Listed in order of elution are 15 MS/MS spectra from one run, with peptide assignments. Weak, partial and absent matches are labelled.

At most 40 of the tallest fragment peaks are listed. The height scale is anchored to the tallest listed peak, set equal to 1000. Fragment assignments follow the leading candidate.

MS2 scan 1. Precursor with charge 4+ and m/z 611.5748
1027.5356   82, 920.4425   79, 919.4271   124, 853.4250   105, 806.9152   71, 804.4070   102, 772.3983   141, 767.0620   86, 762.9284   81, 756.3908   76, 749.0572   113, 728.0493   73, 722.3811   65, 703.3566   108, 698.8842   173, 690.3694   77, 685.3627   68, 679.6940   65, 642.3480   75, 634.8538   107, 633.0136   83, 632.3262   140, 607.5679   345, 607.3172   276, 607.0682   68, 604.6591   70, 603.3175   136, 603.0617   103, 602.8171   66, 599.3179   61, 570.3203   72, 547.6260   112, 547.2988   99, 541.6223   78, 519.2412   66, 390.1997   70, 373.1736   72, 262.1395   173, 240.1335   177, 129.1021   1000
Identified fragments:
y2: 262.1395
y3: 390.1997
y4: 519.2412
y5: 632.3262
y6: 703.3566
y7: 804.4070
y8: 919.4271
y20^3: 772.3983
b5: 570.3203
b11^2: 634.8538
b12^2: 698.8842
b13^2: 762.9284
b14^3: 547.2988
b16^3: 604.6591
b17^3: 642.3480
b18^2: 1027.5356
b18^3: 685.3627
b19^3: 728.0493
y3-NH3: 373.1736
b12-NH3^2: 690.3694
p-H2O^4: 607.0682
p-NH3^4: 607.3172
p-NH3^4 iso1: 607.5679
Proposed peptides: {"KALEQKGRDLEQKDTALEQKD": 0.90}
Calculated monoisotopic mass: 2442.2714 Da | Order not shown by the fragments: A2-Q5, K6-E11, K20-D21

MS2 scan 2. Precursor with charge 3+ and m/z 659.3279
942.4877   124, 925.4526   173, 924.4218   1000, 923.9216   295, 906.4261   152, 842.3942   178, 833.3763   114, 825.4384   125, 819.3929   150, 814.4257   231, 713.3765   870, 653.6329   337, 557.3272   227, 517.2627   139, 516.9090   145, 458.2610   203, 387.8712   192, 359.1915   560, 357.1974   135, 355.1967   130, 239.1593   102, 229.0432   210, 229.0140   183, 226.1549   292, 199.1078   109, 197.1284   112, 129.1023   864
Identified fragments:
y5: 517.2627
y7: 713.3765
y7^2: 357.1974
y8: 814.4257
y9: 942.4877
y17^2: 924.4218
b3: 359.1915
b4: 458.2610
b5: 557.3272
b7: 819.3929
b8: 906.4261
y9-NH3: 925.4526
PV internal: 197.1284
TP internal: 199.1078
PK internal: 226.1549
TPVG internal: 355.1967
Proposed peptides: {"KTEVVM[Oxidation]N[Deamidated]SQQTPVGTPKD": 0.98}
Calculated monoisotopic mass: 1974.9568 Da | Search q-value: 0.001 | Organism: Homo sapiens | Order not shown by the fragments: T2-E3, M6-N7, P12-V13, G14-D18

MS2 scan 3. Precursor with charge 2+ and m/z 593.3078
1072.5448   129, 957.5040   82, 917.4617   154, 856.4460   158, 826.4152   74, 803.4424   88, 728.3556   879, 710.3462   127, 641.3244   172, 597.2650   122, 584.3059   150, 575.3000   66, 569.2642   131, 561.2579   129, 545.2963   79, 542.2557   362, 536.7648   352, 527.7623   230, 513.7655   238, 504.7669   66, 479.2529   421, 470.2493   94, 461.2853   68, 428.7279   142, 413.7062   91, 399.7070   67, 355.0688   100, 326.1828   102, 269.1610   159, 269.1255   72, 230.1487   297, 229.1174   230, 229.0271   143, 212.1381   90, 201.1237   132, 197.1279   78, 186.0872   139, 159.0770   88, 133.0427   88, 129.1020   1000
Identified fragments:
y2: 269.1610
y3: 326.1828
y5: 542.2557
y6: 641.3244
y7: 728.3556
y8: 856.4460
y8^2: 428.7279
y9: 957.5040
y9^2: 479.2529
y10: 1072.5448
y10^2: 536.7648
b2: 229.1174
b5: 545.2963
b9: 917.4617
b10^2: 527.7623
y7-H2O: 710.3462
y9-H2O^2: 470.2493
a2: 201.1237
p-H2O^2: 584.3059
TK-H2O internal: 212.1381
TK internal: 230.1487
Proposed peptides: {"LDTKSVSEGHL": 0.99}
Calculated monoisotopic mass: 1184.6037 Da | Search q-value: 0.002 | Organism: Homo sapiens | Order not shown by the fragments: S7-E8

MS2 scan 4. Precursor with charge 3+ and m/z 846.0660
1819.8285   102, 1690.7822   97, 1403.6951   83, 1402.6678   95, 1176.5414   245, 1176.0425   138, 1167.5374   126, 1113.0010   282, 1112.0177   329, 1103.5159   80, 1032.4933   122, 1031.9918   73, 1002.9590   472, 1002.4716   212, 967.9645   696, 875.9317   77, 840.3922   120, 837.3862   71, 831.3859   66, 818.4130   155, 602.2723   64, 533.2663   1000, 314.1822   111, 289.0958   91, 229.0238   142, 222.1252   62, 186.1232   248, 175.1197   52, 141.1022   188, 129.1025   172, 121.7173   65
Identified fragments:
y1: 175.1197
y5: 533.2663
y15^2: 818.4130
y16^2: 875.9317
y18^2: 967.9645
y19^2: 1031.9918
y20^2: 1112.0177
y21^2: 1176.0425
b1: 186.1232
b2: 314.1822
b4: 602.2723
b17^2: 1002.4716
y20-NH3^2: 1103.5159
y21-NH3^2: 1167.5374
p-NH3^3: 840.3922
QC[Carbamidomethyl] internal: 289.0958
y19^2 iso1: 1032.4933
y21^2 iso1: 1176.5414
Proposed peptides: {"[Carbamidomethyl]-KQC[Carbamidomethyl]QPSDTVC[Carbamidomethyl]ASVRITDPSSSR": 0.25, "K[Carbamidomethyl]QC[Carbamidomethyl]QPSDTVC[Carbamidomethyl]ASVRITDPSSSR": 0.15}

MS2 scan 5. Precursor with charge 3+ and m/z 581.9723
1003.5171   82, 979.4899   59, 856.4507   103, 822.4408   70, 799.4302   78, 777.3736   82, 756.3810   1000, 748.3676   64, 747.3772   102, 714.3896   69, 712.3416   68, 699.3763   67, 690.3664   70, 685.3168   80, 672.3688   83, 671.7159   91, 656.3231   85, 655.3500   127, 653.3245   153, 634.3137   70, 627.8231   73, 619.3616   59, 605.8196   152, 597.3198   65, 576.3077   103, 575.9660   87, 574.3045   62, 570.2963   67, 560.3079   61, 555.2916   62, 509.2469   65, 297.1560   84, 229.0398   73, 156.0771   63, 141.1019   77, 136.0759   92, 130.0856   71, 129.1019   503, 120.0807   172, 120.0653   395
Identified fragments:
y1: 120.0653
b4: 509.2469
b5: 656.3231
b9^2: 555.2916
b10^2: 605.8196
b11^2: 655.3500
b13^2: 756.3810
b3-H2O: 297.1560
b12-NH3^2: 690.3664
b13-H2O^2: 747.3772
p-H2O^3: 575.9660
imm(F): 120.0807
Proposed peptides: {"KEGH[Carbamidomethyl]FPRVTTVSDLT": 0.45, "KE[Carbamidomethyl]GHFPRVTTVSDLT": 0.25}

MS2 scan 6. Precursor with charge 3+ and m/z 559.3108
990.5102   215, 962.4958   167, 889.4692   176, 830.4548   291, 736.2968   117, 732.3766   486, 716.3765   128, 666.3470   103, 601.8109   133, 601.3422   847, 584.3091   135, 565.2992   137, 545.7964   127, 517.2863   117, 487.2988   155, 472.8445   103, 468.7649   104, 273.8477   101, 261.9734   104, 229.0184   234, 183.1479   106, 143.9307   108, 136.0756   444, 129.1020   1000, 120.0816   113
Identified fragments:
y4: 487.2988
y5: 601.3422
y6: 732.3766
b2^2: 129.1020
b7: 830.4548
y5-NH3: 584.3091
Proposed peptides: {"KKIQMSNLMNQARL at M+1": 0.90}
Calculated monoisotopic mass: 1673.9069 Da | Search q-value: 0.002 | Organism: Homo sapiens | Order not shown by the fragments: I3-N7, Q11-L14

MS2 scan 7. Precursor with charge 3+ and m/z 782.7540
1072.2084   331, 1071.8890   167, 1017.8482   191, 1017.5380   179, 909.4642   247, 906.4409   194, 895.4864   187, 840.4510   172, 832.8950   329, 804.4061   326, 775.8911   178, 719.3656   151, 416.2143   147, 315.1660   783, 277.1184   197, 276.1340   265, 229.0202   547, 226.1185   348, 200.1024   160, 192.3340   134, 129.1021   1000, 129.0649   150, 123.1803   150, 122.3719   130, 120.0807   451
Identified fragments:
y3: 315.1660
y4: 416.2143
b14^2: 719.3656
b15^2: 775.8911
b16^2: 804.4061
b18^2: 909.4642
y2-H2O: 200.1024
b2-NH3: 226.1185
Proposed peptides: {"KNLRVN[Deamidated]AGDQPGADLGPLITPQA": 0.55, "KN[Deamidated]LRVNAGDQPGADLGPLITPQA": 0.30}
Organism: Homo sapiens

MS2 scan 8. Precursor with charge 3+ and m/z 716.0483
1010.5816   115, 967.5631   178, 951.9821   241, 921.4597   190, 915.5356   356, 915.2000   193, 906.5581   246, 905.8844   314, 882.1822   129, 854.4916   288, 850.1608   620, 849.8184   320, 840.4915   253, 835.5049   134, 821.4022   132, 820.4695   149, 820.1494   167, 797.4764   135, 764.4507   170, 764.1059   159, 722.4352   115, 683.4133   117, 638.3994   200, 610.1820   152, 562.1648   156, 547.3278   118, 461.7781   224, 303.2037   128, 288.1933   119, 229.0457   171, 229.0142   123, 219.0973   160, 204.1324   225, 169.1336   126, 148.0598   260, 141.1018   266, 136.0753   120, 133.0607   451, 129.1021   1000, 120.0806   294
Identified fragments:
y1: 148.0598
y2: 219.0973
b6: 683.4133
b9: 1010.5816
Proposed peptides: {"KLEAQLVDLKSELTETQAE at M+1": 0.60}

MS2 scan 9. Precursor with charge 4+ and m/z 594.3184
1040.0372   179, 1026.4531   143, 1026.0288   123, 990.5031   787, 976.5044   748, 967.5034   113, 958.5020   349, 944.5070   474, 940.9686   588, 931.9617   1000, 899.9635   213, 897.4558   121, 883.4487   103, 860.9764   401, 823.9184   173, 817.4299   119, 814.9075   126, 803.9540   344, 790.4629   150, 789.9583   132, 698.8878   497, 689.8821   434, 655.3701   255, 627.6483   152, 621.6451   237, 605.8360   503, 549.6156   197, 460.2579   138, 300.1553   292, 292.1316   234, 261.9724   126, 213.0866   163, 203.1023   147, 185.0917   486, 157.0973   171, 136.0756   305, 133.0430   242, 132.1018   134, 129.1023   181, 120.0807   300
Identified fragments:
y1: 132.1018
y2: 292.1316
b10^2: 605.8360
b11^2: 655.3701
b12^2: 698.8878
b14^2: 803.9540
b15^2: 860.9764
b12-H2O^2: 689.8821
imm(F): 120.0807
imm(C(cam)): 133.0430
Proposed peptides: {"KRPFERLPADVSPINC[Carbamidomethyl]SLC[Carbamidomethyl]L at M+2": 0.90}
Calculated monoisotopic mass: 2371.2141 Da | Organism: Homo sapiens | Order not shown by the fragments: K1-D10, P13-I14, C16-L18

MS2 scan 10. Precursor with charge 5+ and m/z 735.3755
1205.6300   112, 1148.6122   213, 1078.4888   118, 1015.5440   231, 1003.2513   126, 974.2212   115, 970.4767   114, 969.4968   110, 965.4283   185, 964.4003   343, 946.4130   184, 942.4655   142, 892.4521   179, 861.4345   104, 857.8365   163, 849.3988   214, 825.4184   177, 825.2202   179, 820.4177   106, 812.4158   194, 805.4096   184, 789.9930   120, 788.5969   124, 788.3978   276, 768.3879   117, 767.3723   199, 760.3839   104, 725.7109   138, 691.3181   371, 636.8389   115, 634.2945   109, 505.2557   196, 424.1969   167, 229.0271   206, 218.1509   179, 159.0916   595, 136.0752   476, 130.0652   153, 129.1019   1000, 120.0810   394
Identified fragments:
y4: 505.2557
y5: 634.2945
y6: 691.3181
y8: 849.3988
y9: 964.4003
b20^2: 1148.6122
y9-H2O: 946.4130
imm(Y): 136.0752
imm(W): 159.0916
Proposed peptides: {"KGIKQVYM[Oxidation]SLPQGEKVQAMYIWIDGTGEGLRC[Carbamidomethyl] at M+1": 0.30, "KGIKQVYMSLPQGEKVQAM[Oxidation]YIWIDGTGEGLRC[Carbamidomethyl] at M+1": 0.20}

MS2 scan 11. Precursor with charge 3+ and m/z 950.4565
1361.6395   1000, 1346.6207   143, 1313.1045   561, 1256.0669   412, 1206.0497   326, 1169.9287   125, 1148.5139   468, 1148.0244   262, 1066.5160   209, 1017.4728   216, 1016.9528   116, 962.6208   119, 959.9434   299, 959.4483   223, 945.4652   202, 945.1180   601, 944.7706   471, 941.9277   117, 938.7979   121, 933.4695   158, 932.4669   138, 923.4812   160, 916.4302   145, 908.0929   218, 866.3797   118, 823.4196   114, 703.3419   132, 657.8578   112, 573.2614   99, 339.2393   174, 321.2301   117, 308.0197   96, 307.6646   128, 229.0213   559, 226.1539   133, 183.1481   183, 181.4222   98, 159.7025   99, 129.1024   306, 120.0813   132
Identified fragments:
y15^2: 959.4483
y16^2: 1016.9528
y18^2: 1148.0244
y20^2: 1256.0669
b2: 226.1539
b3: 339.2393
b8: 932.4669
b3-H2O: 321.2301
p-NH3^3: 944.7706
imm(F): 120.0813
b8 iso1: 933.4695
y15^2 iso1: 959.9434
Proposed peptides: {"KPITDYVDQQFEQYFRDESGLN[Deamidated]R": 0.20, "KPITDYVDQQFEQ[Deamidated]YFRDESGLNR": 0.15, "KPITDYVDQ[Deamidated]QFEQYFRDESGLNR": 0.10, "KPITDYVDQQ[Deamidated]FEQYFRDESGLNR": 0.10}

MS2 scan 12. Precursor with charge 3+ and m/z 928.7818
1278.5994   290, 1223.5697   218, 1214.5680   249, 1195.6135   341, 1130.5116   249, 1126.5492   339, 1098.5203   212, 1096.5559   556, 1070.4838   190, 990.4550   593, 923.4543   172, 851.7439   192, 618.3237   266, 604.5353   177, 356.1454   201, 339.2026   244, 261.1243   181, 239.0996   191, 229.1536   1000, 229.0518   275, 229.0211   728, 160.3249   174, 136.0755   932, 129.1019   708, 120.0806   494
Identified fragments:
y2: 229.1536
y9: 1096.5559
y10: 1195.6135
b5: 618.3237
b9: 990.4550
b19^2: 1130.5116
b21^2: 1214.5680
b22^2: 1278.5994
b3-NH3: 339.2026
b10-NH3: 1070.4838
EPE internal: 356.1454
imm(F): 120.0806
Proposed peptides: {"KLNFN[Deamidated]GEGEPEELMVDNWRPAQPL": 0.85}
Calculated monoisotopic mass: 2783.3225 Da | Organism: Homo sapiens | Order not shown by the fragments: K1-N5, G6-E9, P10-M14, D16-R19, P20-A21, P23-L24

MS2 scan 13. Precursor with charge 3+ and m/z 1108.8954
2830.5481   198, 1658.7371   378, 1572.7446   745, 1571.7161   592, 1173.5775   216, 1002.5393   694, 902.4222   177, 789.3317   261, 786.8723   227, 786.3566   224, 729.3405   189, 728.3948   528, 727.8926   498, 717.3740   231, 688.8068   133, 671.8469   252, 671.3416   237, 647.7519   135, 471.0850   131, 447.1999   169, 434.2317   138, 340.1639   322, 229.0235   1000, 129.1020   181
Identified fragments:
y7: 789.3317
y8: 902.4222
y11: 1173.5775
y15: 1571.7161
y15^2: 786.3566
y16: 1658.7371
b6: 717.3740
b9: 1002.5393
b12^2: 671.3416
b13^2: 727.8926
PQN internal: 340.1639
PYW internal: 447.1999
b12^2 iso1: 671.8469
b13^2 iso1: 728.3948
Proposed peptides: {"KAAPYWITAPQNLVLSPGEDGTLIC[Carbamidomethyl]RAN[Deamidated]GNP": 0.70, "KAAPYWITAPQNLVLSPGEDGTLIC[Carbamidomethyl]RANGN[Deamidated]P": 0.15}
Organism: Homo sapiens

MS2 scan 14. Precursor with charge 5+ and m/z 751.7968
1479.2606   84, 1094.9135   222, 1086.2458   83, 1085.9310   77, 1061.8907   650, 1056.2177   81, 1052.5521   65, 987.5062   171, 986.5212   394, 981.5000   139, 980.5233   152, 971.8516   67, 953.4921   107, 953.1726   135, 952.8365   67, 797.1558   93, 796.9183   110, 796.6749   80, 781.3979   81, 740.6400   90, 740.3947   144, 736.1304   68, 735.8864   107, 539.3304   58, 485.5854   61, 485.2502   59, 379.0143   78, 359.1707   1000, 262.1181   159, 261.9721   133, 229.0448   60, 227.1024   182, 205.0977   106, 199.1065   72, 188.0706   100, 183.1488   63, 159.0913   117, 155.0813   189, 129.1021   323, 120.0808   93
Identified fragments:
y1: 205.0977
y2: 262.1181
y3: 359.1707
b24^3: 952.8365
b25^2: 1479.2606
b25^3: 986.5212
b27^3: 1061.8907
b28^3: 1094.9135
b8-H2O: 953.4921
PG internal: 155.0813
TP internal: 199.1065
PE internal: 227.1024
imm(F): 120.0808
imm(W): 159.0913
b24^3 iso1: 953.1726
Proposed peptides: {"KVVSQYHELVVQARDDFKRELDSITPEVLPGW at M+1": 0.60}

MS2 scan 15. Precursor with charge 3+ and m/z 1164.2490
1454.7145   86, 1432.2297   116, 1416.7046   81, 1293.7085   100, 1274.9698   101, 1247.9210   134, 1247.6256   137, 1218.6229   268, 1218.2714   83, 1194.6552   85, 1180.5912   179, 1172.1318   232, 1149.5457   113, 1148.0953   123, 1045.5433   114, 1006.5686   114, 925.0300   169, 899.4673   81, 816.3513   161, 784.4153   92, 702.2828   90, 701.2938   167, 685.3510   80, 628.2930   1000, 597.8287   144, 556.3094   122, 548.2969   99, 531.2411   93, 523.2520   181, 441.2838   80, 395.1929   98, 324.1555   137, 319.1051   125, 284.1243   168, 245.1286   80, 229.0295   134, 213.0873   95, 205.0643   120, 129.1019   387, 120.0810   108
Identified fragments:
y5: 531.2411
y6: 628.2930
b8: 899.4673
b10^2: 548.2969
b11: 1194.6552
b11^2: 597.8287
b12: 1293.7085
PPE internal: 324.1555
PPEA internal: 395.1929
PPEAQ internal: 523.2520
imm(F): 120.0810
Proposed peptides: {"KSAIRDNNPVVVLENELMYGVPFEFPPEAQS at M+1": 0.50, "KSAIRDNNPVVVLEN[Deamidated]ELMYGVPFEFPPEAQS": 0.05}

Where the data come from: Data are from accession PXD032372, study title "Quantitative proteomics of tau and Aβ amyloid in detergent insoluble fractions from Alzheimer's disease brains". This sample is of Homo sapiens origin. Sample conditions: material: frontal cortex; clinical group: Alzheimer's disease. Digestion of the proteins employed Lys-N. Recorded with HCD fragmentation (instrument: Orbitrap Eclipse).